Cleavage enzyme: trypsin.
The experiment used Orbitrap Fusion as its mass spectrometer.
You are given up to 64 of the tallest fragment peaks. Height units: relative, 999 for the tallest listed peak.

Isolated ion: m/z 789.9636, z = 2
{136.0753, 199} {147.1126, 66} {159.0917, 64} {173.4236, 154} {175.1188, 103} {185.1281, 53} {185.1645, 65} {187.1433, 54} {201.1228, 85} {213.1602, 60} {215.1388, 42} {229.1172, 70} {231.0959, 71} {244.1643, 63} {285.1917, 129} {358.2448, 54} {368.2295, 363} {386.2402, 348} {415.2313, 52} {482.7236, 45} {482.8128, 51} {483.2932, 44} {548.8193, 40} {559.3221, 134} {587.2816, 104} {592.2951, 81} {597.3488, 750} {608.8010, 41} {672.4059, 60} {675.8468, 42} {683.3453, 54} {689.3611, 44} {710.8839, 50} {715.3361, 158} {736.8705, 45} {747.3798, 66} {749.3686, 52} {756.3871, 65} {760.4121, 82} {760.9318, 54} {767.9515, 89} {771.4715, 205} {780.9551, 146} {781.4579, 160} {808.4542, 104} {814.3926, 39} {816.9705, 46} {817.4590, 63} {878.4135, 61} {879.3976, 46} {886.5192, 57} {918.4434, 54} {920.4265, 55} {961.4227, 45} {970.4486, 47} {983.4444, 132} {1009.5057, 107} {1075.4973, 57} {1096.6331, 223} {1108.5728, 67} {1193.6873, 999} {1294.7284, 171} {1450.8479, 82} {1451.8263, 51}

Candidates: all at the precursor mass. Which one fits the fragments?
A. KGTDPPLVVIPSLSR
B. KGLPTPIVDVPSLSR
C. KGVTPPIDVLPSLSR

Answer: C, KGVTPPIDVLPSLSR.

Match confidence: 0.99
What each peak is:
175.1188: y1
185.1645: internal-VL-28
201.1228: internal-VT
213.1602: internal-VL
229.1172: internal-ID
285.1917: b3
358.2448: a4
368.2295: b4-18
386.2402: b4
483.2932: b5
548.8193: y10^2
559.3221: y5
597.3488: y11^2
672.4059: y6
771.4715: y7
780.9551: precursor-18^2
781.4579: precursor-17^2
808.4542: b8
1096.6331: y10
1193.6873: y11
1294.7284: y12